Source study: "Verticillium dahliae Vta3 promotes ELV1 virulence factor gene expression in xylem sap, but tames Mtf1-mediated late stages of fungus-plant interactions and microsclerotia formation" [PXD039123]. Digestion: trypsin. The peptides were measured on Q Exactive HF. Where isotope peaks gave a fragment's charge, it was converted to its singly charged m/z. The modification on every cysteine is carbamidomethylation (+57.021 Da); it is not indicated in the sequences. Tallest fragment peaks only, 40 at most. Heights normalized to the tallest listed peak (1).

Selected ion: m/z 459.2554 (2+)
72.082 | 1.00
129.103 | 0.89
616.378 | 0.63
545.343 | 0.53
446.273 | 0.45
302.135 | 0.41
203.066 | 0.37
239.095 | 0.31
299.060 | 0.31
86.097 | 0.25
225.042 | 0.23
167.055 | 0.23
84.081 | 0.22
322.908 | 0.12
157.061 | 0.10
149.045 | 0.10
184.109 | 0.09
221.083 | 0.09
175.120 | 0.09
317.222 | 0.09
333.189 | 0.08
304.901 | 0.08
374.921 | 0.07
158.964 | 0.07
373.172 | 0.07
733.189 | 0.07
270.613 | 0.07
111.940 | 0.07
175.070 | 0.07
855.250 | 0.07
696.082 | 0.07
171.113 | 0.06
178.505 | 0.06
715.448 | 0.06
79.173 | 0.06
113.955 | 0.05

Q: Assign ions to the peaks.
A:
m/z 72.082: imm V
m/z 86.097: imm L/I
m/z 171.113: int VA
m/z 175.070: a2+
m/z 175.120: y1+
m/z 203.066: b2+
m/z 302.135: b3+
m/z 333.189: y3+
m/z 373.172: b4+
m/z 446.273: y4+
m/z 545.343: y5+
m/z 616.378: y6+
m/z 715.448: y7+

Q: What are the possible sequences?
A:
1. SDVAVLASR: 0.99